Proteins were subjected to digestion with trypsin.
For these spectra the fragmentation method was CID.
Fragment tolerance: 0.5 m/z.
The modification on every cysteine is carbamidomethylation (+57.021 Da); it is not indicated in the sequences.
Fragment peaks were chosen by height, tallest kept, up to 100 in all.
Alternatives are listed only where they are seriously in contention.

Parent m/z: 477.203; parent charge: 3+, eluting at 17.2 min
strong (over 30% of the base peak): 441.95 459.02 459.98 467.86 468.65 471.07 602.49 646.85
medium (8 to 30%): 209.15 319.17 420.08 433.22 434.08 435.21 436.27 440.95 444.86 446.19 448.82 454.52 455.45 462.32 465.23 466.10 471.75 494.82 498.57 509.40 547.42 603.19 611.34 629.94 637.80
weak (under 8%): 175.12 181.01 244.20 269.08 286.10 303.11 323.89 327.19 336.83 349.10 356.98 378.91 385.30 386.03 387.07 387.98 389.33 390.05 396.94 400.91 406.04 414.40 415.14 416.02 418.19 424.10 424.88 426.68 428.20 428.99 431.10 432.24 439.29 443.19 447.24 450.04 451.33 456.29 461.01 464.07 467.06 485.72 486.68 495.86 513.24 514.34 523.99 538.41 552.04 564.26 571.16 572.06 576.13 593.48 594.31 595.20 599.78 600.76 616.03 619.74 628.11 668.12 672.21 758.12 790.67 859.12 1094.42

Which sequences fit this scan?
HAQEEM(+31.99)THMQR
Conf.: fairly confident
Alternatives: n/a

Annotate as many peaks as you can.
{"175.12": "y1", "209.15": "b2", "303.11": "y2", "319.17": "b3-18", "418.19": "y6(2+)", "434.08": "y3", "471.07": "precursor-18(3+)", "498.57": "b8(2+)", "547.42": "y8(2+)", "571.16": "y4", "572.06": "y4 M+1", "595.20": "b5", "602.49": "y9-18(2+)", "611.34": "y9(2+)", "637.80": "y10-18(2+)", "646.85": "y10(2+)", "672.21": "y5"}

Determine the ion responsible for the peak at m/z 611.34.
What appears at m/z 611.34 is y9(2+), namely the last 9 residues (QEEMTHMQR), charge 2+.

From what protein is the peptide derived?
Bacterial non-heme ferritin (ftnA, P0A9A0), residues 46 to 56.